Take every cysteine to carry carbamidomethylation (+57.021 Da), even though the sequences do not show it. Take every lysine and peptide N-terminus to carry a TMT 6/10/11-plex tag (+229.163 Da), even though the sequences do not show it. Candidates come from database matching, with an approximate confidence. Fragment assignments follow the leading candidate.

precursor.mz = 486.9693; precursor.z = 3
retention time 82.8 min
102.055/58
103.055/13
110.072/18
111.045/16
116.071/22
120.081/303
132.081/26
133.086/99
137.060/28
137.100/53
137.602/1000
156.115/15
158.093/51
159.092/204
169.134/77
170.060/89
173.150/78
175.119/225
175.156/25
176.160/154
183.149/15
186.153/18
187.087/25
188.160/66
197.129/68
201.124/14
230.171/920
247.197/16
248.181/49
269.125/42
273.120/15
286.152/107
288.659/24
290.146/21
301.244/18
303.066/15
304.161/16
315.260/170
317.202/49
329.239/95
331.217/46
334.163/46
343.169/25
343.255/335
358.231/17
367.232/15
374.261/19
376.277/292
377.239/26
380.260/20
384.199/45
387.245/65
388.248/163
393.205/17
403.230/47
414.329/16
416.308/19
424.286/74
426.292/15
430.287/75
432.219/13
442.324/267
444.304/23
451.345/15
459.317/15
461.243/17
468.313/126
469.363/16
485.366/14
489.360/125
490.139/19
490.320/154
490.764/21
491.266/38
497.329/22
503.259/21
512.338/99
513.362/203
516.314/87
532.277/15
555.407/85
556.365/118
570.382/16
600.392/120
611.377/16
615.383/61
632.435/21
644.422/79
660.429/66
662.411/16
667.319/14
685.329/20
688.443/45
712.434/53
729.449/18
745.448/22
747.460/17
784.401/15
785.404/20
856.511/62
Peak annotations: y1+ +R (175.12), y2+ +D (290.15), y3+ +I (403.23), y4+ +I (516.31), y5+ +V (615.38), y6+ +P (712.43), b1+ +V (329.24), b2+ +L (442.32), b3+ +A (513.36), b4+ +F (660.43), b5+ +S (747.46), y1-NH3+ (158.09), y2-NH3+ (273.12), b5-H2O+ (729.45), a1+ (301.24), a2+ (414.33), a3+ (485.37), a4+ (632.44), immonium F (120.08), whole tag (230.17)
ID: VLAFSPVIIDR
Reliability: high
Modifications: only the fixed ones; Chemical formula: C66[13C]4H116N15[15N]O17; Share of listed intensity explained: 32%; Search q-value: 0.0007; Stretches of unproven order: none

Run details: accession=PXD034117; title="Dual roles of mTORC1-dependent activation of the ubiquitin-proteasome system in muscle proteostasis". The specimen is from Mus musculus. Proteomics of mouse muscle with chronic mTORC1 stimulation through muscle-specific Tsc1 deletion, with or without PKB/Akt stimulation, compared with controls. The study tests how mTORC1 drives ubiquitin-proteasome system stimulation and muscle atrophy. Gastrocnemius or tibialis anterior lysed in SDC, trypsin digested, TMT 10-plex labeled, high-pH fractionated into 12 fractions; nanoLC (EASY-nLC 1000, C18, 90 min gradient) on Q Exactive HF, HCD. The enzyme used for digestion was trypsin. Instrument used: Q Exactive HF.